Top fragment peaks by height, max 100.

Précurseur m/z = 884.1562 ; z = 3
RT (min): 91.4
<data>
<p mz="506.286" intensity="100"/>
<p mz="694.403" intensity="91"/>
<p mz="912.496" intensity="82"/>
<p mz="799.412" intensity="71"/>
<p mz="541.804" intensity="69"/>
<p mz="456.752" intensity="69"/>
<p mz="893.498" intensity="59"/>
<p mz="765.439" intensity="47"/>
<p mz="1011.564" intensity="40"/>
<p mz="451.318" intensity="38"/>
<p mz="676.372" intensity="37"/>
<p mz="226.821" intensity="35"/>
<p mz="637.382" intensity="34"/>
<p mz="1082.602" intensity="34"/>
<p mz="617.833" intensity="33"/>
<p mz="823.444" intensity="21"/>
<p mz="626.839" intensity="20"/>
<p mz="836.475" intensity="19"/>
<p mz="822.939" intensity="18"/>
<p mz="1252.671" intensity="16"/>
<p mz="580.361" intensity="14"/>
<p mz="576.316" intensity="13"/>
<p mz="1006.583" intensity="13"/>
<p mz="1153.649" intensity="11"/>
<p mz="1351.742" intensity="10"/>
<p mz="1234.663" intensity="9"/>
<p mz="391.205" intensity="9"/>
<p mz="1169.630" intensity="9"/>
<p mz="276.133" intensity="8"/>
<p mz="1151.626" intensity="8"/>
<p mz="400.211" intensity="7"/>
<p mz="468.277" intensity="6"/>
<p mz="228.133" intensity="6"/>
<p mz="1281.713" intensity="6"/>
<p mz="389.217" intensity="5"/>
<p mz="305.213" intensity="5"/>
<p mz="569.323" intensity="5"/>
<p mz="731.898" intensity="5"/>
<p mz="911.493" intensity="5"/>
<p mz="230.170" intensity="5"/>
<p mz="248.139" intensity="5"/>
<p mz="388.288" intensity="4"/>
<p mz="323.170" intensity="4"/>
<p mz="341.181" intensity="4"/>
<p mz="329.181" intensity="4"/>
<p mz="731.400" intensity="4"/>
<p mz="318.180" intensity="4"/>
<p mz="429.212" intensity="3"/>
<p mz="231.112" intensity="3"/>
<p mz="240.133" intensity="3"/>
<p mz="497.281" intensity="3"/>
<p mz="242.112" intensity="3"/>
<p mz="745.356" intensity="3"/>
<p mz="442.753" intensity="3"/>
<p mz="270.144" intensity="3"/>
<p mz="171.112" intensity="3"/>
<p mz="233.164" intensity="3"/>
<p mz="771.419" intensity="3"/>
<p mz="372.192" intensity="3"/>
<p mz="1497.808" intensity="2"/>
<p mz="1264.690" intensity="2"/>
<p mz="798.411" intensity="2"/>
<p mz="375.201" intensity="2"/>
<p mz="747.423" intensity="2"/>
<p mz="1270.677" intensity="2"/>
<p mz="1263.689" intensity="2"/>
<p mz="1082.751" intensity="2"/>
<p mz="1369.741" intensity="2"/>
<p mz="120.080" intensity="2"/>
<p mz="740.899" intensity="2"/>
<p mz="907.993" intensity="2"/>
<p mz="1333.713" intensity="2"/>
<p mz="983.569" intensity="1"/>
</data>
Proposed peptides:
1. (tmtpro)-YTTEIVASTVQFLGAAGGEK(tmtpro) [confident]
PTMs: a TMTpro tag on the N-terminus and a TMTpro tag on K20
Molecular formula: C107[13C]14H194N24[15N]4O37
Calculated mass: 2649.4511 Da
Intensity explained: 57%
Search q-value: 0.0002
Measured neutral mass: 2649.447 Da
Residues whose order the peaks leave open: T3-E4
What each peak is: 451.32 [y1]; 580.36 [y2]; 637.38 [y3]; 694.40 [y4]; 765.44 [y5]; 836.48 [y6]; 893.50 [y7]; 1006.58 [y8]; 1153.65 [y9]; 1281.71 [y10]; 468.28 [b1]; 569.32 [b2]; 799.41 [b4]; 912.50 [b5]; 1011.56 [b6]; 1082.60 [b7]; 1169.63 [b8]; 1270.68 [b9]; 1369.74 [b10]; 1497.81 [b11]; 747.42 [y5-H2O]; 1263.69 [y10-H2O]; 1264.69 [y10-NH3]; 1151.63 [b8-H2O]; 1252.67 [b9-H2O]; 1351.74 [b10-H2O]; 771.42 [a4]; 983.57 [a6]; 171.11 [internal VA]; 228.13 [internal VQ]; 248.14 [internal QF-CO]; 276.13 [internal QF]; 318.18 [internal FLG]; 329.18 [internal TVQ]; 375.20 [internal VQF]; 389.22 [internal QFL]; 120.08 [imm. F]; 305.21 [whole tag]

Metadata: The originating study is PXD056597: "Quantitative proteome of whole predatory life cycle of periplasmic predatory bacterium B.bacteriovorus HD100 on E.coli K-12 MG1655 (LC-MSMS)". The sample analysed here came from Bdellovibrio bacteriovorus HD100. Conditions of this sample: strain: HD100 and K-12 MG1655; material: cell pellet; genotype: wild type; medium: Ca/HEPES buffer. Digestion of the proteins employed trypsin. MS used: Orbitrap Fusion Lumos.